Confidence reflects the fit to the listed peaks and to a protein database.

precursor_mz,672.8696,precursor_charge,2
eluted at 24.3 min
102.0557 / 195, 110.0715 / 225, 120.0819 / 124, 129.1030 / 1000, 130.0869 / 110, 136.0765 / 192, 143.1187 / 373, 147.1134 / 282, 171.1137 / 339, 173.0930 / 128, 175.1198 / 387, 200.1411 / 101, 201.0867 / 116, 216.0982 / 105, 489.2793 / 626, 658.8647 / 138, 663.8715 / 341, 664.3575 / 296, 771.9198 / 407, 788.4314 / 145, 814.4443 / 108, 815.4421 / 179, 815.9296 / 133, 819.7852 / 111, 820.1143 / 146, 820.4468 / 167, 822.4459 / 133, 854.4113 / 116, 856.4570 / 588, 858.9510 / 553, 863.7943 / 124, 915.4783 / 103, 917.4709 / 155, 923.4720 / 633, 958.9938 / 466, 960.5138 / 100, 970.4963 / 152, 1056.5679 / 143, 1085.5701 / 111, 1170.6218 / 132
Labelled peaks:
ion	m/z
y1 +R	175.1198
y4 +NLS	489.2793
y7 +ALD	788.4314
y8 +E	917.4709
b8	856.4570
b9 +N	970.4963
b11 +LS	1170.6218
precursor-18(2+)	663.8715
precursor-17(2+)	664.3575
Imm-E	102.0557
Likeliest peptide: SAIREALDNLSR
Assignment confidence: probable, 90%
PTMs: none
Precursor mass error: +6.6 ppm
Intensity explained: 30%
Bond coverage: 5 of 11
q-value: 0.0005
Order not shown by the fragments: S1-R4, A6-D8, L10-S11

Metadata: Biological source: Acididesulfobacillus acetoxydans. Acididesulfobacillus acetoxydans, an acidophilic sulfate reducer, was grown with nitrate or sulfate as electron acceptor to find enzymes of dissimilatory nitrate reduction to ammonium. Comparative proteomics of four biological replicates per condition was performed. Experimental condition: strain: DSM 29876; material: cells; medium: anoxic basal medium with glycerol and yeast extract; time: mid-exponential phase; treatment: sulfate as electron acceptor (20 mM sulfate). Digestion: trypsin. Measured on Orbitrap Exploris 480 (HCD).